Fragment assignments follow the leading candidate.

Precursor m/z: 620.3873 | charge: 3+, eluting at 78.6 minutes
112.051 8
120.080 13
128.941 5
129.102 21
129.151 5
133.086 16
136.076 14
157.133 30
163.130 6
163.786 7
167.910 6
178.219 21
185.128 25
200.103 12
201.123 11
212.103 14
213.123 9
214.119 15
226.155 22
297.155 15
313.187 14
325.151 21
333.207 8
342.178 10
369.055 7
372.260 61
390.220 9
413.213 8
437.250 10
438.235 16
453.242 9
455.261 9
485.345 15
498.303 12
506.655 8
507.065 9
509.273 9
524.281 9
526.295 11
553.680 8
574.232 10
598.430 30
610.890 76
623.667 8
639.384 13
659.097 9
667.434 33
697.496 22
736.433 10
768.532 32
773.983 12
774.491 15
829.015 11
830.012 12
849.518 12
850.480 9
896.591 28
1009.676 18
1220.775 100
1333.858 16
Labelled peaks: 129.102 (y1-H2O), 157.133 (a2), 185.128 (b2), 200.103 (internal-AQ), 212.103 (internal-PN), 214.119 (internal-GGV), 226.155 (internal-PK), 313.187 (b3), 342.178 (internal-QGGV), 372.260 (y3), 453.242 (internal-PNIQ), 485.345 (y4), 498.303 (a6), 509.273 (b6-NH3), 524.281 (internal-PNIQA), 526.295 (b6), 598.430 (y5), 610.890 (y11^2+), 639.384 (b7), 667.434 (y12^2+), 697.496 (y6), 736.433 (b8), 768.532 (y7), 773.983 (y15^2+), 774.491 (y15^2+ isotope), 850.480 (b9), 896.591 (y8), 1009.676 (y9), 1220.775 (y11), 1333.858 (y12)
Top hit: IAQGGVLPNIQAVLLPKK, 0.99
Modified residues: none
Molecular formula: C86H151N23O22
Theoretical neutral mass: 1858.1404 Da
Error: -0.2 ppm
Cleavages seen: 12 of 17
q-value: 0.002

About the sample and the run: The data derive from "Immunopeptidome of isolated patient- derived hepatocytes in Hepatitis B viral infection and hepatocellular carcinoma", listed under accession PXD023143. The sample material stems from Homo sapiens. Recorded for this sample: extract: HLA-I bound peptides (immunoprecipitation). The analysis was done without digesting the sample with a protease. Fragmentation was carried out by HCD, with Orbitrap Fusion Lumos as the instrument.